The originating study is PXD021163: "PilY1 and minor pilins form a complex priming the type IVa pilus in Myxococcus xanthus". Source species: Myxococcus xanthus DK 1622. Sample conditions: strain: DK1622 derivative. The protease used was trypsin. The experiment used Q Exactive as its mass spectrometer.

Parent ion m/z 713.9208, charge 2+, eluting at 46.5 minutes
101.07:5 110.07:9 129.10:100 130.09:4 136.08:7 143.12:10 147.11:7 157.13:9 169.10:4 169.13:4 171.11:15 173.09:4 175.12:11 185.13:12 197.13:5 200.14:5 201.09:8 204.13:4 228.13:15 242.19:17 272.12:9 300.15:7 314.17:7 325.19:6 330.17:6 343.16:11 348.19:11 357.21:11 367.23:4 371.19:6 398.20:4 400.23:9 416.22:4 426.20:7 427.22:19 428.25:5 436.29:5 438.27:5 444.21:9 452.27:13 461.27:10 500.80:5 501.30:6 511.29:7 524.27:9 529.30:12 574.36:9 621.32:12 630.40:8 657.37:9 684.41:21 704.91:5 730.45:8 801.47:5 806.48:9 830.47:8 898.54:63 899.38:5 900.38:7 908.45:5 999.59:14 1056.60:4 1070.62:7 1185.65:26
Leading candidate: LKDATPAGVLLGSGK
Confidence: 0.90
Runners-up: none close
PTMs: none | Calculated mass: 1425.8191 Da | Share of listed intensity explained: 54% | Bonds covered: 12 of 14 | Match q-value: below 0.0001 | Neutral mass: 1425.827 Da
Fragment matches:
m/z 129.10: y1-H2O
m/z 898.54: y10
m/z 1185.65: y13
m/z 242.19: b2
m/z 228.13: int AGV
m/z 999.59: y11
m/z 529.30: b5
m/z 348.19: y4
m/z 357.21: b3
m/z 461.27: y5
m/z 574.36: y6
m/z 657.37: y14²⁺
m/z 730.45: y8
m/z 1070.62: y12
m/z 147.11: y1
m/z 511.29: b5-H2O
m/z 501.30: a5
m/z 325.19: int PAGV
m/z 438.27: int PAGVL
m/z 704.91: parent-H2O²⁺
m/z 428.25: b4
m/z 801.47: y9
m/z 416.22: int KDAT
m/z 130.09: y1-NH3
m/z 204.13: y2